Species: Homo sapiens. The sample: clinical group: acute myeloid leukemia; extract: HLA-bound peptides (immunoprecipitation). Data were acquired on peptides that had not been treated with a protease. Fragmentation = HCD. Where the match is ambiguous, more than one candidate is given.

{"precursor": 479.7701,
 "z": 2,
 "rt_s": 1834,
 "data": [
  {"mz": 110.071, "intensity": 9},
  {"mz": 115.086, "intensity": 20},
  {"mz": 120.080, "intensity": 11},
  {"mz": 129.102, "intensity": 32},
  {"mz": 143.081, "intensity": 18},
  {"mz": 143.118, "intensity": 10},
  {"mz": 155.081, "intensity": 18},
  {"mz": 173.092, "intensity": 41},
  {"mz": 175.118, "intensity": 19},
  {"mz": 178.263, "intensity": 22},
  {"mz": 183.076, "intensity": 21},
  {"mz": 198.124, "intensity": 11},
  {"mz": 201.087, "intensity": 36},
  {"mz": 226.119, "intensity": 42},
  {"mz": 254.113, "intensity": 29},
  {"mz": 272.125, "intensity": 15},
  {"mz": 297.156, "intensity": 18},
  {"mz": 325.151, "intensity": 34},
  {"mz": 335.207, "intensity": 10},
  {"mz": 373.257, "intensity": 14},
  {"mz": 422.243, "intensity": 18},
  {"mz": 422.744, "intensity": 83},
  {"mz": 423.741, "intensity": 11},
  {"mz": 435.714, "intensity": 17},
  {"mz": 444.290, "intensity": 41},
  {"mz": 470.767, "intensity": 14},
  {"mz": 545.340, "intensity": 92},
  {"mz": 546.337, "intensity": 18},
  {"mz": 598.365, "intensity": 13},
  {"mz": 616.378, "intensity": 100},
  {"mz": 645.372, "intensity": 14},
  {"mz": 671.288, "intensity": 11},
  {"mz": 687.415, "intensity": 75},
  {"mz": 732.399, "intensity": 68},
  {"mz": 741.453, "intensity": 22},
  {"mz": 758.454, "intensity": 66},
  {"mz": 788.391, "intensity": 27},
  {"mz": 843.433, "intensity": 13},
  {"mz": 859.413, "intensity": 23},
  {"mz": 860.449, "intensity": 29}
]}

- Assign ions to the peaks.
  175.118 is y1, 373.257 is y3, 444.290 is y4, 545.340 is y5, 616.378 is y6, 687.415 is y7, 758.454 is y8, 201.087 is b2, 272.125 is b3, 598.365 is y6-H2O, 335.207 is y7-H2O^2+, 183.076 is b2-H2O, 254.113 is b3-H2O, 325.151 is b4-H2O, 173.092 is a2, 470.767 is p-H2O^2+, 115.086 is int. AA-CO, 143.081 is int. AA

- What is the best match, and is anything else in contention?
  {"EAAAATAVVR": "99%"}

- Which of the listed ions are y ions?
  y1, y3, y4, y5, y6, y7 and y8.

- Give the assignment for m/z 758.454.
  m/z 758.454 = y8; the last 8 residues (AAATAVVR), charge 1+.

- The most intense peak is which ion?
  m/z 616.378 corresponds to y6, i.e. the last 6 residues (ATAVVR), charge 1+.